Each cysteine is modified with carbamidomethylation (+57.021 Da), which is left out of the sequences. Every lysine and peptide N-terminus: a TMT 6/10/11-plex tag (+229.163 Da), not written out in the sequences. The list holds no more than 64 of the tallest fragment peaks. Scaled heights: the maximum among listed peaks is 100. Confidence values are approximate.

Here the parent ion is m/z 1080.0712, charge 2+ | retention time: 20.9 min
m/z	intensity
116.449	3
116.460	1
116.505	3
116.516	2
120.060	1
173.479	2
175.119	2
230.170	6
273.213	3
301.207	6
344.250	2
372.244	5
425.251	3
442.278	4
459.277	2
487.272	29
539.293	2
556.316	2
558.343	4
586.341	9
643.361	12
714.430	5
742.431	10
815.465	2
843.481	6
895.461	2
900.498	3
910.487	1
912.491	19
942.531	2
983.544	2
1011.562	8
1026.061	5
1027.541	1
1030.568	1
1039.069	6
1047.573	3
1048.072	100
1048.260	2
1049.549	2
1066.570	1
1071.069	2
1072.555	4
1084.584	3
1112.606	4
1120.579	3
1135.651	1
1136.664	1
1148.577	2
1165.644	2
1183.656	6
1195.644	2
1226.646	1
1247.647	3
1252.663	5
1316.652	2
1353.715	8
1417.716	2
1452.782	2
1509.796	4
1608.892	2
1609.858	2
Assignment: AADVGVTGM[Oxidation]TVPTASNPLGR (very high)
PTMs: oxidation on M9 | Chemical formula: C88[13C]4H156N25[15N]O31S | Calculated mass: 2158.1255 Da | Explained intensity: 83% | Bond coverage: 14 of 19 | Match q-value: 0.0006 | Organism: Chlamydomonas reinhardtii | Precursor neutral mass: 2158.128 Da
Assignments: y1 = 175.12, cleaved tag = 230.17, a1 = 273.21, b1 = 301.21, a2 = 344.25, b2 = 372.24, y4-NH3 = 425.25, y4 = 442.28, a3 = 459.28, b3 = 487.27, y5-NH3 = 539.29, y5 = 556.32, a4 = 558.34, b4 = 586.34, b5 = 643.36, a6 = 714.43, b6 = 742.43, b7 = 843.48, y9-NH3 = 895.46, b8 = 900.50, y9 = 912.49, y10 = 1011.56, prec-CH4SO++ = 1048.07, prec-H2O++ = 1071.07, b10-CH4SO = 1084.58, y11 = 1112.61, b10 = 1148.58, b11-CH4SO = 1183.66, y12-CH4SO = 1195.64, b11 = 1247.65, y13-CH4SO = 1252.66, y13 = 1316.65, y14-CH4SO = 1353.72, y14 = 1417.72, y15-CH4SO = 1452.78, y16-CH4SO = 1509.80

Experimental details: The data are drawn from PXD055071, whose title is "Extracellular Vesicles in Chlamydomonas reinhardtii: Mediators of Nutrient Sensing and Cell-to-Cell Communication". organism=Chlamydomonas reinhardtii. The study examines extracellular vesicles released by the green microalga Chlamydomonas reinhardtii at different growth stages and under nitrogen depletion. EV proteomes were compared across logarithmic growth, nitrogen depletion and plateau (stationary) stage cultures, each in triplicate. Recorded for this sample: material: extracellular vesicles from culture medium. Proteins were subjected to digestion with trypsin. Acquisition details: instrument Orbitrap Fusion, fragmentation HCD.